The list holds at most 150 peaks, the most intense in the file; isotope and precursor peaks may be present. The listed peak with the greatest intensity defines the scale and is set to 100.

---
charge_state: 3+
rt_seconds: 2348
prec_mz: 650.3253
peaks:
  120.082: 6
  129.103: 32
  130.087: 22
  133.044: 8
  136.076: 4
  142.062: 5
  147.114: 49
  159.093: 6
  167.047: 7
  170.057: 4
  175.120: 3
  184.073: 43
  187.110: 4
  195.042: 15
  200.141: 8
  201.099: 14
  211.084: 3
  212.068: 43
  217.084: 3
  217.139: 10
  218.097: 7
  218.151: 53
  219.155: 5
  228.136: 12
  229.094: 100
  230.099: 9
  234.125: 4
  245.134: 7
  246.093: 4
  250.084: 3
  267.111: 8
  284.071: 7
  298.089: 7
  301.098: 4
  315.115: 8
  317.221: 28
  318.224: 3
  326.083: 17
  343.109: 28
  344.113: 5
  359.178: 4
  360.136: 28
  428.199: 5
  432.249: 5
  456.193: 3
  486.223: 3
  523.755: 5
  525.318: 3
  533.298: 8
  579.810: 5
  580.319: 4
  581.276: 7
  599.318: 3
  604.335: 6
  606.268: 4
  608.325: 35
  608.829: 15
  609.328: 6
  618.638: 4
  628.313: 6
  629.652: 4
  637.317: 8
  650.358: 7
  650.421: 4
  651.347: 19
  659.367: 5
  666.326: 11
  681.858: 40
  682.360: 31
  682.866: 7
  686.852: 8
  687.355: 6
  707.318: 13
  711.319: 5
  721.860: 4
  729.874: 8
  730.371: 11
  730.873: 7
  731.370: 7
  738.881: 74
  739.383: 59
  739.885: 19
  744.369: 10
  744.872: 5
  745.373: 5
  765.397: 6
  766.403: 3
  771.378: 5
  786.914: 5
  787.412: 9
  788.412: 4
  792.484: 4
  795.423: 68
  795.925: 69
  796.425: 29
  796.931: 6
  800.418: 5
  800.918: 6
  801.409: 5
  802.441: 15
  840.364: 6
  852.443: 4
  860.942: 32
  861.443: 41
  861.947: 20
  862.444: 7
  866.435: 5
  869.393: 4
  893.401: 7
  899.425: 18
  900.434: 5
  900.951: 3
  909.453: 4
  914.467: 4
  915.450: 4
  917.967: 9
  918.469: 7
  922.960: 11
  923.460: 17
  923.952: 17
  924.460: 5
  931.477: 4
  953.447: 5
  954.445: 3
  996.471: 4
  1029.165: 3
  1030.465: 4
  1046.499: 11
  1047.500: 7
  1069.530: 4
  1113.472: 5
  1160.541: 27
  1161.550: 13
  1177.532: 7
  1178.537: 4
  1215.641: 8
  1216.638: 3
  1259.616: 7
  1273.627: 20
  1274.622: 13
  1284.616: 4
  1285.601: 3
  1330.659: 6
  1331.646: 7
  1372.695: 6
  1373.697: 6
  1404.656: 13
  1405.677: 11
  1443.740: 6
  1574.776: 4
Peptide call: NNMLNFGAREPTATDVAK (prob. 99%)
Chemical formula: C82H133N25O28S
Intensity explained: 64%
Bonds covered: 15 of 17
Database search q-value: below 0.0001
Protein: CCR4-NOT transcription complex subunit 1 (LOC113504324, A0A7E5WNX7)
Protein positions: 278-295
Stretches of unproven order: A8-R9, P11-T12
Peaks accounted for:
| m/z | ion |
|---|---|
| 120.08 | Imm-F |
| 129.10 | y1-18 |
| 130.09 | y1-17 |
| 147.11 | y1 |
| 200.14 | y2-18 |
| 201.10 | a2 |
| 211.08 | b2-18 |
| 212.07 | b2-17 |
| 217.08 | int. TD |
| 217.14 | int. ML-28 |
| 218.10 | int. NM-28 |
| 218.15 | y2 |
| 219.16 | y2 isotope |
| 228.14 | int. LN |
| 229.09 | b2 |
| 230.10 | b2 isotope |
| 245.13 | int. ML |
| 246.09 | int. NM |
| 317.22 | y3 |
| 318.22 | y3 isotope |
| 343.11 | b3-17 |
| 344.11 | b3-17 isotope |
| 359.18 | int. NML |
| 360.14 | b3 |
| 432.25 | y4 |
| 456.19 | b4-17 |
| 486.22 | int. PTATD |
| 533.30 | y5 |
| 579.81 | y11(2+) |
| 599.32 | y12-18(2+) |
| 604.34 | y6 |
| 608.33 | y12(2+) |
| 608.83 | y12(2+) isotope |
| 609.33 | y12(2+) 2nd isotope |
| 681.86 | y13(2+) |
| 682.36 | y13(2+) isotope |
| 682.87 | y13(2+) 2nd isotope |
| 729.87 | y14-18(2+) |
| 730.37 | y14-17(2+) |
| 730.87 | y14-17(2+) isotope |
| 731.37 | y14-17(2+) 2nd isotope |
| 738.88 | y14(2+) |
| 739.38 | y14(2+) isotope |
| 739.89 | y14(2+) 2nd isotope |
| 786.91 | y15-17(2+) |
| 787.41 | y15-17(2+) isotope |
| 795.42 | y15(2+) |
| 795.93 | y15(2+) isotope |
| 796.43 | y15(2+) 2nd isotope |
| 796.93 | y15(2+) 3rd isotope |
| 802.44 | y8 |
| 860.94 | y16(2+) |
| 861.44 | y16(2+) isotope |
| 861.95 | y16(2+) 2nd isotope |
| 862.44 | y16(2+) 3rd isotope |
| 909.45 | y17-17(2+) |
| 917.97 | y17(2+) |
| 918.47 | y17(2+) isotope |
| 931.48 | y9 |
| 1215.64 | y12 |
| 1216.64 | y12 isotope |

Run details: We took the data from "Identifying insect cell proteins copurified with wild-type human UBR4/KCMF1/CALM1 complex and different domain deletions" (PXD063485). Sample source (organism): Trichoplusia ni. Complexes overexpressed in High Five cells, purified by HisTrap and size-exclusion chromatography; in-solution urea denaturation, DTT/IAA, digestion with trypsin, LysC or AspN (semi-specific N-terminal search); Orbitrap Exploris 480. Experimental condition: strain: High Five cells; material: purified recombinant human UBR4/KCMF1/CALM1 complex with copurified insect proteins; extract: HisTrap affinity and size-exclusion purification. Cleavage enzyme: trypsin. Acquired on Orbitrap Exploris 480 with HCD.